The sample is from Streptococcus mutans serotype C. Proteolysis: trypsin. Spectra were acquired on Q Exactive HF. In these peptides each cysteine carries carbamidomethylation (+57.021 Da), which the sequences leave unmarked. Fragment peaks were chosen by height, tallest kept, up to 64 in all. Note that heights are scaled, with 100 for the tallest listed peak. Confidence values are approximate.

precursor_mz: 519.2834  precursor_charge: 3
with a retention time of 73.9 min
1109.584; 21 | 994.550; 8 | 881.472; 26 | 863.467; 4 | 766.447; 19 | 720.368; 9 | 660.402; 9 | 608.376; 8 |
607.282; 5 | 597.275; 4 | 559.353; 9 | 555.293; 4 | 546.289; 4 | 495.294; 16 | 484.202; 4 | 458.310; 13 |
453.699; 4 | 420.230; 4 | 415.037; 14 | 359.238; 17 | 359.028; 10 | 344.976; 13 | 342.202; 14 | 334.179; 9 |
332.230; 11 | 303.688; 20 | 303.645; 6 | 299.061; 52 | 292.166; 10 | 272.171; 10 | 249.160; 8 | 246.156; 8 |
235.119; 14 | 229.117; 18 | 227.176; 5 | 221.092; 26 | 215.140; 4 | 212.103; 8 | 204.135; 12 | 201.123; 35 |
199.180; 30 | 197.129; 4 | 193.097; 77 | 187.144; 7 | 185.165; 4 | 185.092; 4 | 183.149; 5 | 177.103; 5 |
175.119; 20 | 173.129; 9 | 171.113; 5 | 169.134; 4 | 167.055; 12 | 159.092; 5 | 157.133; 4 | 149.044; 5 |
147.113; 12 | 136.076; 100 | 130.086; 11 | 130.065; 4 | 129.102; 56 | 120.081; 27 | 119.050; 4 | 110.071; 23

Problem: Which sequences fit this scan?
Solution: GYLIDLDGTIYKGK
Confidence: 0.99

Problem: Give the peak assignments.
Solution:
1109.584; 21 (y10) | 994.550; 8 (y9) | 881.472; 26 (y8) | 863.467; 4 (y8-H2O) | 766.447; 19 (y7) | 720.368; 9 (?) | 660.402; 9 (?) | 608.376; 8 (y5) |
607.282; 5 (?) | 597.275; 4 (?) | 559.353; 9 (?) | 555.293; 4 (y10^2+) | 546.289; 4 (y10-H2O^2+) | 495.294; 16 (y4) | 484.202; 4 (?) | 458.310; 13 (?) |
453.699; 4 (?) | 420.230; 4 (?) | 415.037; 14 (?) | 359.238; 17 (?) | 359.028; 10 (?) | 344.976; 13 (?) | 342.202; 14 (internal LID) | 334.179; 9 (b3) |
332.230; 11 (y3) | 303.688; 20 (?) | 303.645; 6 (?) | 299.061; 52 (?) | 292.166; 10 (?) | 272.171; 10 (?) | 249.160; 8 (?) | 246.156; 8 (?) |
235.119; 14 (?) | 229.117; 18 (?) | 227.176; 5 (?) | 221.092; 26 (b2) | 215.140; 4 (?) | 212.103; 8 (?) | 204.135; 12 (y2) | 201.123; 35 (?) |
199.180; 30 (?) | 197.129; 4 (?) | 193.097; 77 (a2) | 187.144; 7 (?) | 185.165; 4 (?) | 185.092; 4 (?) | 183.149; 5 (?) | 177.103; 5 (?) |
175.119; 20 (?) | 173.129; 9 (?) | 171.113; 5 (?) | 169.134; 4 (?) | 167.055; 12 (?) | 159.092; 5 (?) | 157.133; 4 (?) | 149.044; 5 (?) |
147.113; 12 (y1) | 136.076; 100 (Y immonium) | 130.086; 11 (y1-NH3) | 130.065; 4 (?) | 129.102; 56 (y1-H2O) | 120.081; 27 (?) | 119.050; 4 (?) | 110.071; 23 (?)

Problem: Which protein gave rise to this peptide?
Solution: TIGR01457 family HAD-type hydrolase (IGS65_001570, A0AAX1K330), residues 5 to 18.